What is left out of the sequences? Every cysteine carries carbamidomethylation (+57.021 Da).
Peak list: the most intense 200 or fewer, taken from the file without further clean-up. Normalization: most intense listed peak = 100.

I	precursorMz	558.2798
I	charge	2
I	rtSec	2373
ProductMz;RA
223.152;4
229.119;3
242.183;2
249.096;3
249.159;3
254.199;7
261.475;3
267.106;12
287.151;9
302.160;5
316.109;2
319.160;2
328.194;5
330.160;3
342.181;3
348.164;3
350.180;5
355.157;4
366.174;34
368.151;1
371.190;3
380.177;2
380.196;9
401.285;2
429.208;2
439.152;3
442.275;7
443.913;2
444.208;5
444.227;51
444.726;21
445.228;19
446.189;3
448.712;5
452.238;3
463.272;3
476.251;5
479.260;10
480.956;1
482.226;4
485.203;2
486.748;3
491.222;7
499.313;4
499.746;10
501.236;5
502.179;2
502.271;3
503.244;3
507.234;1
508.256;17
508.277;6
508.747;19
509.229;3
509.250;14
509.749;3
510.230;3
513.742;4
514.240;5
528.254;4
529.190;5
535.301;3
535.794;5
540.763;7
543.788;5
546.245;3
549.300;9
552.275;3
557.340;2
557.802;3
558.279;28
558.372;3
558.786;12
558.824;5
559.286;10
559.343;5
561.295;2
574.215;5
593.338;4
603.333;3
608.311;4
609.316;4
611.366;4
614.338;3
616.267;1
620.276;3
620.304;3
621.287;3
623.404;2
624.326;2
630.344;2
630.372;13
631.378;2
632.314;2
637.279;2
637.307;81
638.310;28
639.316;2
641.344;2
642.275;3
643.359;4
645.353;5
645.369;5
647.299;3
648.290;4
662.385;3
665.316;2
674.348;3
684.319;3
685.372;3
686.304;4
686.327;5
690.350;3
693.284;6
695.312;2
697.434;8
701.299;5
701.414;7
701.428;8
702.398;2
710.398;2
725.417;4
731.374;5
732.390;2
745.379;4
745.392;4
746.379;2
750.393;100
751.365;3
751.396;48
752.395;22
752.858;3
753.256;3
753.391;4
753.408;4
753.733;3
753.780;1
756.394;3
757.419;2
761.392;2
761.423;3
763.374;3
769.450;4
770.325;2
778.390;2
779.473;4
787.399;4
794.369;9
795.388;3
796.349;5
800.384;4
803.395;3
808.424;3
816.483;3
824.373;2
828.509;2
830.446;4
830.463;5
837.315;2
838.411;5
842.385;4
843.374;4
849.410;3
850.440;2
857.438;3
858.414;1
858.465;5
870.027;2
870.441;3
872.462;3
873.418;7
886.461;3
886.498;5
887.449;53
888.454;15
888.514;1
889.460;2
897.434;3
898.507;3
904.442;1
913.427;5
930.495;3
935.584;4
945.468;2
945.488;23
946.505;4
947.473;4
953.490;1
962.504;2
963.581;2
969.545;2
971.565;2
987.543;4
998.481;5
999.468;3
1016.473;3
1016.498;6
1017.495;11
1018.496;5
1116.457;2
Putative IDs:
#1 VEHIEWFR (0.99)
Modifications: none
Elemental formula: C53H74N14O13
Monoisotopic mass: 1114.5560 Da
Error: -9.8 ppm
From protein: Small ribosomal subunit protein mS31 (MRPS31, Q92665)
Position in protein: 370-377
Species: Homo sapiens
Marked peaks: y3 (508.256) | y4 (637.307) | y4^2+ (319.160) | y5 (750.393) | y6 (887.449) | y6^2+ (444.227) | y7 (1016.498) | y7^2+ (508.747) | b2 (229.119) | b3 (366.174) | b4 (479.260) | b5 (608.311) | b6 (794.369) | y4-NH3 (620.276) | y5-H2O (732.390) | y6-NH3 (870.441) | y7-H2O (998.481) | y7-NH3 (999.468) | y7-H2O^2+ (499.746) | b3-H2O (348.164) | int EH-H2O (249.096) | int EH (267.106) | y6^2+ isotope (444.726) | y6^2+ 2nd isotope (445.228) | y7^2+ isotope (509.250) | y7^2+ 2nd isotope (509.749) | y4 isotope (638.310) | y4 2nd isotope (639.316) | y5 isotope (751.396) | y5 2nd isotope (752.395) | y6 isotope (888.454) | y6 2nd isotope (889.460)
Probable co-eluting peptide: AVDEAADALLK, 2+, precursor 558.30. Ions: y5 (559.343) | y7 (701.414) | y8 (830.463) | y9 (945.488)

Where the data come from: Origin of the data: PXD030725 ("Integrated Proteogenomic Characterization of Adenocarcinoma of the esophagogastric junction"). Sample organism: Homo sapiens. Sample conditions: material: esophagogastric junction tissue. The peptides result from digestion with trypsin. MS used: autoflex.